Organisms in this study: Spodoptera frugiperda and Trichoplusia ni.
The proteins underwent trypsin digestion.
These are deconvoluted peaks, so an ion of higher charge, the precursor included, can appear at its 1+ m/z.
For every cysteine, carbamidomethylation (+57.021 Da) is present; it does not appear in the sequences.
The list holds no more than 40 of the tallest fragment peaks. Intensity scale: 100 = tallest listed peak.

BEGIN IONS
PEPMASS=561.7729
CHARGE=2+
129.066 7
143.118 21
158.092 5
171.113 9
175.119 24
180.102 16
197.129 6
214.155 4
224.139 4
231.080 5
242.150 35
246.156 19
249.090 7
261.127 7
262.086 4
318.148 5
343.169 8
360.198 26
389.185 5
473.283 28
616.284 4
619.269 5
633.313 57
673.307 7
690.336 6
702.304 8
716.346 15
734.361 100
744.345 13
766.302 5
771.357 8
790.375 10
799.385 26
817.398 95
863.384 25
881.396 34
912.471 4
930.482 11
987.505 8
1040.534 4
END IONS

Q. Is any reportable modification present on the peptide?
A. Yes, specifically oxidation on M4.

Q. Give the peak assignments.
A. y1 +R 175.119 | y2 +A 246.156 | y3 +N 360.198 | y4 +L 473.283 | y5 +C 633.313 | y6 +T 734.361 | y7 +M[+15.9949] 881.396 | b2 +AG 129.066 | b3 +I 242.150 | b4 +M[+15.9949] 389.185 | y1-NH3 158.092 | y3-NH3 343.169 | y5-NH3 616.284 | y6-H2O 716.346 | y7-CH4SO 817.398 | y7-H2O 863.384 | y8-CH4SO 930.482 | y9-CH4SO 987.505 | b3-H2O 224.139 | a3 214.155 | int. GI-CO 143.118 | int. GI 171.113 | int. M[+15.9949]T-H2O 231.080 | int. M[+15.9949]T 249.090 | int. IM[+15.9949] 261.127 | int. TC 262.086 | int. GIM[+15.9949] 318.148

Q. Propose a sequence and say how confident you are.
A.
1. AGIM[+15.9949]TCLNAR, near certain, 99%

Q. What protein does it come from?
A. DNA replication licensing factor MCM7 (LOC118262492, A0A2H1V398, Spodoptera frugiperda), residues 472 to 481; it is shared, with other genes numbering 1.